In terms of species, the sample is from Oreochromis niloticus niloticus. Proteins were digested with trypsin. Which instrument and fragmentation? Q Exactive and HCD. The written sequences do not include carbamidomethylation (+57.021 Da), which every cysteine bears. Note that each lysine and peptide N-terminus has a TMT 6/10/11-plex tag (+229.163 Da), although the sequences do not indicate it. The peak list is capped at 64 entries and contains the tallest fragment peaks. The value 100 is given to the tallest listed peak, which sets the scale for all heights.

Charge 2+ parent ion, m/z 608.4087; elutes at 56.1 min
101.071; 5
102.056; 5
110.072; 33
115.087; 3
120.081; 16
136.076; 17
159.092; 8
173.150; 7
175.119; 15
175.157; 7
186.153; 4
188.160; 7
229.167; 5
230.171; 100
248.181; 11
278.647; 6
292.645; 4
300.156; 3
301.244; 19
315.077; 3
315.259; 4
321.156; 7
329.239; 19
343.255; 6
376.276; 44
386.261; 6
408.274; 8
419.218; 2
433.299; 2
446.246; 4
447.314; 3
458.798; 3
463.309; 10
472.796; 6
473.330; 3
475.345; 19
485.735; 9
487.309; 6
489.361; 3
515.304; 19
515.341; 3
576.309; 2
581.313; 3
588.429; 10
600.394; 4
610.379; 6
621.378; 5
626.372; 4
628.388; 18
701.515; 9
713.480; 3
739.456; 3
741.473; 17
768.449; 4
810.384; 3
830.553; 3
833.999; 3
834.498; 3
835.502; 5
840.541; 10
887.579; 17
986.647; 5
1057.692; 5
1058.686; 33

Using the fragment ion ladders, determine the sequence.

The neutral mass is 1214.803 Da for the 2+ precursor at m/z 608.4087.

Reading the y ions from the C-terminus, with water plus a proton (19.018) as the start:
y1 376.276: +357.258 = K(+229.16)
y2 475.345: +99.069 = V
y3 588.429: +113.084 = L/I
y4 701.515: +113.086 = L/I
y5 830.553: +129.038 = E
y6 887.579: +57.026 = G
Difference between MH+ and the last y ion: 328.23 = V with the terminal +229.16

From the N-terminus, the b series, with one proton (1.007) as its origin:
b1 329.239: +328.232 = V with the terminal +229.16
b2 386.261: +57.022 = G
b3 515.304: +129.043 = E
b4 628.388: +113.084 = L/I
b5 741.473: +113.085 = L/I
b6 840.541: +99.068 = V
Whole peptide (MH+, less water) minus the last b ion: 357.26 = K(+229.16)

Calculated mass 1214.800 Da; matched peptide VGELIVK. The mass differences alone cannot distinguish L from I.

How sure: 98%
Ions assigned:
- y1, 376.276
- y2, 475.345
- y3, 588.429
- y4, 701.515
- y5, 830.553
- y6, 887.579
- b1, 329.239
- b2, 386.261
- b3, 515.304
- b4, 628.388
- b5, 741.473
- b6, 840.541
- b4-H2O, 610.379
- a1, 301.244
- a3, 487.309
- a4, 600.394
- a5, 713.480
- GEL internal, 300.156
- imm. E, 102.056
- cleaved tag, 230.171